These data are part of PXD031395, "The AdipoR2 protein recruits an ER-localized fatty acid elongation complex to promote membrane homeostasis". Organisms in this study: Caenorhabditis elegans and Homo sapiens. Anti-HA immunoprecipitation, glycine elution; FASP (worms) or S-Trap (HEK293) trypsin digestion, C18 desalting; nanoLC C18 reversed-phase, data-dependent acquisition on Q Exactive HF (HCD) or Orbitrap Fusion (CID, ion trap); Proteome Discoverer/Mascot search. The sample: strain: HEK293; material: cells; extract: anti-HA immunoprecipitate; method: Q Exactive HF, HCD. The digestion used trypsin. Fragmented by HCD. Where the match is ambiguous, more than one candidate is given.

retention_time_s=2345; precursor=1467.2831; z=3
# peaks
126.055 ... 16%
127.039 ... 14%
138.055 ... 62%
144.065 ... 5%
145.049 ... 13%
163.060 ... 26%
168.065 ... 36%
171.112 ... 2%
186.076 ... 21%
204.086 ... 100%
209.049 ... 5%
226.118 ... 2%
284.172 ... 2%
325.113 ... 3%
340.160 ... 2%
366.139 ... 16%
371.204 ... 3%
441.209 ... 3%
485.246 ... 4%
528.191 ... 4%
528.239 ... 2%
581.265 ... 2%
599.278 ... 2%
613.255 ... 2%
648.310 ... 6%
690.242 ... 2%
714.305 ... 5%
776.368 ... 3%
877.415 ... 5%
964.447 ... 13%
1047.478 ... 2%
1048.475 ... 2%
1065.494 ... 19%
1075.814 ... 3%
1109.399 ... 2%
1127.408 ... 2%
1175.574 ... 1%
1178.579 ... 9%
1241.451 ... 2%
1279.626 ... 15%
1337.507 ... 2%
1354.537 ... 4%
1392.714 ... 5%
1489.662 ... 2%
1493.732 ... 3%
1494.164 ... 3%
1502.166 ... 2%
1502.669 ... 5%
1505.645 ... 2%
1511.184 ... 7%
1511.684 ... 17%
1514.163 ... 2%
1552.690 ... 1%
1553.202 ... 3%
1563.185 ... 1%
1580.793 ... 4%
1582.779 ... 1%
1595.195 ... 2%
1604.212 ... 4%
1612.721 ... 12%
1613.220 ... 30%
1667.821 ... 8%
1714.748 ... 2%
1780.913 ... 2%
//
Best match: TPQNSADC[Methylthio]TYN[Glycan:HexNAc2Hex6]LSSTLTLTSTQYNSHK, probability 90%
Precursor error: +0.6 ppm
Bonds covered: 19 of 26
Precursor neutral mass: 4398.827 Da
Residues whose order the peaks leave open: T1-N4, C8-Y10, S14-T15, H26-K27
Fragment ions: HexNAc fragment = 138.055; HexNAc fragment = 144.065; HexNAc-2H2O = 168.065; a2 = 171.112; HexNAc-H2O = 186.076; HexNAc = 204.086; int(PQ) = 226.118; y2 = 284.172; int(PQN) = 340.160; HexHexNAc = 366.139; y3 = 371.204; b4 = 441.209; y4 = 485.246; Hex2HexNAc = 528.191; b5 = 528.239; b6-H2O = 581.265; b6 = 599.278; int(PQNSAD) = 613.255; y5 = 648.310; b7 = 714.305; y6 = 776.368; y7 = 877.415; y8 = 964.447; y9-H2O = 1047.478; y9-NH3 = 1048.475; y9 = 1065.494; b10-H2O = 1109.399; b10 = 1127.408; y10 = 1178.579; b11 = 1241.451; y11 = 1279.626; b12-NH3 = 1337.507; b12 = 1354.537; y12 = 1392.714; Y0²⁺ = 1511.184; Y0²⁺ M+1 = 1511.684; y14 = 1580.793; Y1²⁺ = 1612.721; Y1²⁺ M+1 = 1613.220; y15 = 1667.821; y16 = 1780.913